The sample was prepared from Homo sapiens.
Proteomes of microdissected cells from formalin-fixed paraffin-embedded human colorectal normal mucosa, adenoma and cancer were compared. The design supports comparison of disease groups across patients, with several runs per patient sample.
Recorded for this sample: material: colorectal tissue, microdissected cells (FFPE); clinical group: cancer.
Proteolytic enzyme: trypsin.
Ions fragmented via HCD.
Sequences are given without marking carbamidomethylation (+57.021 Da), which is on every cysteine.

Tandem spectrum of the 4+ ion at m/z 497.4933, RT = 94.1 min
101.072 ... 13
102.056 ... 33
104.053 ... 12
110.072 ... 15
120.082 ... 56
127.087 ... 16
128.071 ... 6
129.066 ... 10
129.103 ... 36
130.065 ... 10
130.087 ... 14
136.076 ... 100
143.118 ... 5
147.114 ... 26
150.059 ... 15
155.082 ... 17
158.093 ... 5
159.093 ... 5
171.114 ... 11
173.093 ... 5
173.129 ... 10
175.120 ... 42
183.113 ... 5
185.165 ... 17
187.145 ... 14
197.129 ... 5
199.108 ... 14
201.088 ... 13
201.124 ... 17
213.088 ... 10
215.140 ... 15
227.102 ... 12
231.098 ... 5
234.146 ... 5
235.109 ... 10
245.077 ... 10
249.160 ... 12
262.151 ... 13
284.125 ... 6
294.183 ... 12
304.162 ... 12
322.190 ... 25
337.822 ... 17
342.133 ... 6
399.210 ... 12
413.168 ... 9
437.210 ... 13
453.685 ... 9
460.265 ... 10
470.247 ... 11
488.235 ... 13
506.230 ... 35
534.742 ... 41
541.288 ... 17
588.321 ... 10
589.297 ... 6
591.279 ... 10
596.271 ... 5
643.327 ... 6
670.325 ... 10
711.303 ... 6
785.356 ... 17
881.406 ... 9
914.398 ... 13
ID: IVETEAYLGPEDEAAHSR
How sure: 0.99
Modified residues: none
Chemical formula: C85H131N23O32
Calculated monoisotopic mass: 1985.9330 Da
Error: +5.6 ppm
Explained intensity: 43%
Organism: Homo sapiens
Precursor neutral mass: 1985.944 Da
Order taken from the database: I1-A6
Annotation:
y1+: 175.120
y2+: 262.151
y3+: 399.210
y4+: 470.247
y5+: 541.288
y6+: 670.325
y7+: 785.356
y8+: 914.398
y9++: 506.230
y9+++: 337.822
y10++: 534.742
y11++: 591.279
b6+: 643.327
y1-NH3+: 158.093
a2+: 185.165
int. GPE: 284.125
int. PED: 342.133
immonium E: 102.056
immonium H: 110.072
immonium Y: 136.076